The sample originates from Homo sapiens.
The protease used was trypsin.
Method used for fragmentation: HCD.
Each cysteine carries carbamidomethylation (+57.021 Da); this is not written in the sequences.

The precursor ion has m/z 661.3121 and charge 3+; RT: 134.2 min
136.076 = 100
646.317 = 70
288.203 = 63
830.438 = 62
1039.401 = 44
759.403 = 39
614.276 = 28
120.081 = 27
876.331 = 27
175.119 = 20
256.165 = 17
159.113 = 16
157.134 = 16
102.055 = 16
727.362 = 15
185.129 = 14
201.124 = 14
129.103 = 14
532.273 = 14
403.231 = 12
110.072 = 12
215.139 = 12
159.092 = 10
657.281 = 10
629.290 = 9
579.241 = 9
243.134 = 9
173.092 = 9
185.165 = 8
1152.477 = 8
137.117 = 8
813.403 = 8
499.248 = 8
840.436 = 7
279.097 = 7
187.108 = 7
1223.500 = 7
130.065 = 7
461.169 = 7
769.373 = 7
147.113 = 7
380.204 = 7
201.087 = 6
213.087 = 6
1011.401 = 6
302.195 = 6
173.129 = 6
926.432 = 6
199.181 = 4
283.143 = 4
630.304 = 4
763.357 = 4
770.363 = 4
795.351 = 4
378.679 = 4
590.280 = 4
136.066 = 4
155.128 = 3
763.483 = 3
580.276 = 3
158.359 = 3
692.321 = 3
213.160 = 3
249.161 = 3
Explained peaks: 136.08 (immonium Y) | 646.32 (y5) | 288.20 (y2) | 830.44 (y7) | 1039.40 (b9) | 759.40 (y6) | 876.33 (b8) | 175.12 (y1) | 157.13 (IA-CO internal) | 102.06 (immonium E) | 185.13 (IA internal) | 532.27 (y4) | 403.23 (y3) | 629.29 (y5-NH3) | 1152.48 (b10) | 279.10 (YD internal) | 461.17 (b4) | 380.20 (y6++) | 1011.40 (a9)
Top candidate: [-17.0265]-QDAYDGKDYIALNEDLR (confidence 99%)
Modified residues: cyclisation to pyroglutamate on the N-terminus
Molecular formula: C86H128N22O32
Error: +4.0 ppm
Protein's organism: Homo sapiens
Precursor neutral mass: 1980.914 Da
Stretches of unproven order: Q1-Y4, D5-D8